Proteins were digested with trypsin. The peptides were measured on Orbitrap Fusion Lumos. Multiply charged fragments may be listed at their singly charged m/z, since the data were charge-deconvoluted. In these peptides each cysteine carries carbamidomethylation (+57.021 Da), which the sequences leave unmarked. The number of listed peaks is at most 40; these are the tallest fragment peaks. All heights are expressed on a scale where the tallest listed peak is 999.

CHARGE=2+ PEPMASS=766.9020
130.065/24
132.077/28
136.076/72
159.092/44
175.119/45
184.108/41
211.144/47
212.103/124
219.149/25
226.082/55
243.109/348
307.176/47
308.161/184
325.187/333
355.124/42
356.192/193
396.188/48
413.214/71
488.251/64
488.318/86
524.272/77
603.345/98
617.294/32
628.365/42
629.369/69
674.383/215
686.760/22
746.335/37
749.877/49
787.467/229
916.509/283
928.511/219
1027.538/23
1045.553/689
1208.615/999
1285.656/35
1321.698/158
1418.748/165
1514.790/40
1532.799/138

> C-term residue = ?
Arginine, written R.

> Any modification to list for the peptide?
Modifications to report: none.

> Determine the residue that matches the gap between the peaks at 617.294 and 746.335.
The spacing comes out at 129.041. That corresponds to glutamate (E), residue mass 129.043.

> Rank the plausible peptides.
  NPLYEEIADVTIR - very strong

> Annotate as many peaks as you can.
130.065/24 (unassigned)
132.077/28 (unassigned)
136.076/72 (imm Y)
159.092/44 (unassigned)
175.119/45 (y1)
184.108/41 (a2)
211.144/47 (internal PL)
212.103/124 (b2)
219.149/25 (unassigned)
226.082/55 (unassigned)
243.109/348 (unassigned)
307.176/47 (b3-H2O)
308.161/184 (b3-NH3)
325.187/333 (b3)
355.124/42 (unassigned)
356.192/193 (unassigned)
396.188/48 (unassigned)
413.214/71 (unassigned)
488.251/64 (b4)
488.318/86 (y4)
524.272/77 (unassigned)
603.345/98 (y5)
617.294/32 (b5)
628.365/42 (unassigned)
629.369/69 (unassigned)
674.383/215 (y6)
686.760/22 (unassigned)
746.335/37 (b6)
749.877/49 (unassigned)
787.467/229 (y7)
916.509/283 (y8)
928.511/219 (unassigned)
1027.538/23 (y9-H2O)
1045.553/689 (y9)
1208.615/999 (y10)
1285.656/35 (unassigned)
1321.698/158 (y11)
1418.748/165 (y12)
1514.790/40 (unassigned)
1532.799/138 (precursor)

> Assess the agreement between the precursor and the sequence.
The deviation from the calculated m/z of 766.9014 is +0.8 ppm.

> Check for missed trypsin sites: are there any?
Missed cleavages: none.

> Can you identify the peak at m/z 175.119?
At m/z 175.119: y1, corresponding to the last residue (R), charge 1+.